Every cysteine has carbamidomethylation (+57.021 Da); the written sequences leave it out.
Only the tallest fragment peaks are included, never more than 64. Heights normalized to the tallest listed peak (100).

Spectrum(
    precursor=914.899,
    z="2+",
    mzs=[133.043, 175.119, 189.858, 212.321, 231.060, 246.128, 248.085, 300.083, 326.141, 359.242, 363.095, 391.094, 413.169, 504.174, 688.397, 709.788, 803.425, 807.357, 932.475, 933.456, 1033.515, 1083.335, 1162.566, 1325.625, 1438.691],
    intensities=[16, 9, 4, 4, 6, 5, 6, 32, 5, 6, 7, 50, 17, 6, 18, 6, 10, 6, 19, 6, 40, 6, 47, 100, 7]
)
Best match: DDCLYETEDVTEALR [0.99]
Chemical formula: C75H117N19O32S
Monoisotopic mass: 1827.7833 Da
Share of listed intensity explained: 78%
Cleavages seen: 10 of 14
Source protein: Cytochrome b-c1 complex subunit 7 (LOC113502006, A0A7E5WG99)
Position in protein: 31-45
Organism: Trichoplusia ni
Neutral mass: 1827.783 Da
Residues whose order the peaks leave open: V10-E12, A13-L14
Marked peaks:
mz,ion
175.119,y1
359.242,y3
688.397,y6
803.425,y7
932.475,y8
1033.515,y9
1162.566,y10
1325.625,y11
1438.691,y12
231.060,b2
391.094,b3
504.174,b4
363.095,a3
133.043,imm(C(cam))

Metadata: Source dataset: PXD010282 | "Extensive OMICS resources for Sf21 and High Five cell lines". Species listed for the study: Spodoptera frugiperda and Trichoplusia ni. Recorded for this sample: strain: High Five; material: cells; extract: tryptic peptides, high pH reversed-phase prefractionated; method: MaxQuant Andromeda peak list, HCD FTMS. Protease: trypsin. The software merged each recognised isotope cluster into one peak at charge 1.